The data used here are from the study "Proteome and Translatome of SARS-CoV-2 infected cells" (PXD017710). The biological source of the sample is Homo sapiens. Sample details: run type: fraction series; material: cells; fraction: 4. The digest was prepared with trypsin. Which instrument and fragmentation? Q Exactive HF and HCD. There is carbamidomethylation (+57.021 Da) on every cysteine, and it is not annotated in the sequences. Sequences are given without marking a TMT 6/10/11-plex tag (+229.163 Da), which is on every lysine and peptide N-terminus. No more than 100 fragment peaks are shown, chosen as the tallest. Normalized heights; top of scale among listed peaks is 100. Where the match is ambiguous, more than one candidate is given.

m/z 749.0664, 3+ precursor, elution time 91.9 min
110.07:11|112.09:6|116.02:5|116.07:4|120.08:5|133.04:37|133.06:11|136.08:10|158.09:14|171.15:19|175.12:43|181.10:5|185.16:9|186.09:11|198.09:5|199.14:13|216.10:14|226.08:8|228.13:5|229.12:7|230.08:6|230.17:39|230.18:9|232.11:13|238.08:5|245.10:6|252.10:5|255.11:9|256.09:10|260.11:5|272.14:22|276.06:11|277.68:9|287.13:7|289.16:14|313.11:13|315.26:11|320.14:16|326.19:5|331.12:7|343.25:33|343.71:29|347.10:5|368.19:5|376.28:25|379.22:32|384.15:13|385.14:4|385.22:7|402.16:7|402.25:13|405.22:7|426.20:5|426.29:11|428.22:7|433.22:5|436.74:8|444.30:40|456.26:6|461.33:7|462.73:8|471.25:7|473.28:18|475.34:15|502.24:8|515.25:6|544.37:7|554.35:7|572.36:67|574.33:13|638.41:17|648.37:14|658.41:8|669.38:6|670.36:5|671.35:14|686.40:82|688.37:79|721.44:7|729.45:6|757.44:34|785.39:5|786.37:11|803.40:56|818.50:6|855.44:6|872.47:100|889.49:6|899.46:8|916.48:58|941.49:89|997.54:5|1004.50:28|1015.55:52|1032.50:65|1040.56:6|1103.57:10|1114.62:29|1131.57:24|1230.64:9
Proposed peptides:
#1 LTQNADCVVVLDNTALNR | very high, 99%
Precursor error: +1.7 ppm; Share of listed intensity explained: 73%; Bonds covered: 17 of 17; Order taken from the database: none
Ion assignments: 175.12 y1; 289.16 y2; 402.25 y3; 473.28 y4; 574.33 y5; 688.37 y6; 803.40 y7; 916.48 y8; 1015.55 y9; 1114.62 y10; 343.25 b1; 444.30 b2; 572.36 b3; 686.40 b4; 757.44 b5; 872.47 b6; 1032.50 b7; 1131.57 b8; 1230.64 b9; 158.09 y1-NH3; 272.14 y2-NH3; 385.22 y3-NH3; 456.26 y4-NH3; 670.36 y6-H2O; 671.35 y6-NH3; 785.39 y7-H2O; 786.37 y7-NH3; 899.46 y8-NH3; 997.54 y9-H2O; 426.29 b2-H2O; 554.35 b3-H2O; 669.38 b4-NH3; 855.44 b6-NH3; 315.26 a1; 544.37 a3; 658.41 a4; 729.45 a5; 1004.50 a7; 1103.57 a8; 171.15 int. VV-CO; 186.09 int. NA; 198.09 int. NT-H2O; 199.14 int. VV; 216.10 int. NT; 228.13 int. LN; 229.12 int. LD; 230.08 int. DN; 232.11 int. CV-CO; 260.11 int. CV; 276.06 int. DC; 287.13 int. NTA; 313.11 int. DNT-H2O; 331.12 int. DNT; 347.10 int. ADC; 402.16 int. DNTA; 112.09 immonium R-NH3; 133.04 immonium C(cam); 230.17 tag ion